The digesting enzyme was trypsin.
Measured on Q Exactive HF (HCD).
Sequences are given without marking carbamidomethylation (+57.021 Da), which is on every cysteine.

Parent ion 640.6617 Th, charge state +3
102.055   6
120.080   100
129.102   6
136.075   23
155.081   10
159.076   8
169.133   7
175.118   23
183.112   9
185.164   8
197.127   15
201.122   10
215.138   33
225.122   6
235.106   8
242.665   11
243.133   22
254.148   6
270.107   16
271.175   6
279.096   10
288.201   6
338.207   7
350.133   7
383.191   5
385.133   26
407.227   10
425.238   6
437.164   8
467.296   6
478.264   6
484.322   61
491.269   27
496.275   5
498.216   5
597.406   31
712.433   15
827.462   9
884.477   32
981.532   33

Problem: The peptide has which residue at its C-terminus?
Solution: Arginine, R.

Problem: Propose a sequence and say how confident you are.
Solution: ELLSAYDFPGDDLPVIR (prob. 99%)

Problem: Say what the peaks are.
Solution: 102.055 -> a1; 120.080 -> Imm-F; 136.075 -> Imm-Y; 155.081 -> internal-PG; 159.076 -> internal-SA; 169.133 -> internal-PV-28; 175.118 -> y1; 183.112 -> internal-LS-18; 197.127 -> internal-PV; 201.122 -> internal-LS; 215.138 -> a2; 225.122 -> b2-18; 235.106 -> internal-AY; 242.665 -> y4^2+; 243.133 -> b2; 270.107 -> internal-PGD; 271.175 -> y2-17; 279.096 -> internal-YD; 288.201 -> y2; 338.207 -> b3-18; 350.133 -> internal-AYD; 385.133 -> internal-PGDD; 425.238 -> b4-18; 437.164 -> internal-SAYD; 467.296 -> y4-17; 484.322 -> y4; 491.269 -> y9^2+; 496.275 -> b5-18; 498.216 -> internal-PGDDL; 597.406 -> y5; 712.433 -> y6; 827.462 -> y7; 884.477 -> y8; 981.532 -> y9

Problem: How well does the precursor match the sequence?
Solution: The m/z should be 640.6632 in theory, so the error is -2.3 ppm.